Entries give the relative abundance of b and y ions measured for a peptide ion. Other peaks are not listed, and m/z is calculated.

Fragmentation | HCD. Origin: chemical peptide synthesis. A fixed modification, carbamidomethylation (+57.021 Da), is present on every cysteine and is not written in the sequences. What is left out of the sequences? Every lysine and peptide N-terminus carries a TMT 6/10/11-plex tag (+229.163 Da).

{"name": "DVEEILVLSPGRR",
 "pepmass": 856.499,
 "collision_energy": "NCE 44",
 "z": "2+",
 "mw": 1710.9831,
 "peaks": [[175.12, 100.0, "y1"], [345.20, 90.0, "b1"], [702.35, 68.0, "b4"], [815.43, 46.0, "b5"], [573.31, 36.0, "b3"], [928.52, 32.0, "b6"], [444.27, 21.0, "b2"], [1027.59, 13.0, "b7"], [685.41, 6.0, "y6"], [572.33, 5.0, "y5"], [331.22, 4.0, "y2"], [684.40, 3.0, "y12^2"], [769.44, 3.0, "b12^2"], [784.48, 3.0, "y7"], [1140.67, 3.0, "b8"], [897.56, 2.0, "y8"], [1139.69, 1.0, "y10"], [1227.70, 1.0, "b9"], [1367.80, 1.0, "y12"], [1537.88, 1.0, "b12"]]}

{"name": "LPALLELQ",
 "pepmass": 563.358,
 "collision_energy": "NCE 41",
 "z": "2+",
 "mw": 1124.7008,
 "peaks": [[624.43, 100.0, "b4"], [343.25, 54.0, "b1"], [147.08, 53.0, "y1"], [511.34, 53.0, "b3"], [737.51, 36.0, "b5"], [866.55, 28.0, "b6"], [260.16, 13.0, "y2"], [440.31, 5.0, "b2"]]}

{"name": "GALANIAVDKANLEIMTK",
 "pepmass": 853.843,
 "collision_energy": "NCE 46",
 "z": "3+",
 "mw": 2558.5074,
 "peaks": [[358.23, 100.0, "b2"], [656.39, 95.0, "b5"], [471.31, 70.0, "b3"], [542.35, 54.0, "b4"], [287.19, 49.0, "b1"], [376.28, 46.0, "y1"], [477.32, 30.0, "y2"], [769.48, 27.0, "b6"], [608.36, 24.0, "y3"], [840.51, 23.0, "b7"], [1054.61, 14.0, "b9"], [721.45, 11.0, "y4"], [798.98, 9.0, "b12^2"], [706.44, 6.0, "b10^2"], [850.49, 6.0, "y5"], [939.58, 6.0, "b8"], [741.96, 4.0, "b11^2"], [855.52, 3.0, "b13^2"], [920.04, 3.0, "b14^2"], [963.57, 3.0, "y6"], [753.46, 2.0, "y9^2"], [1148.65, 2.0, "y8"]]}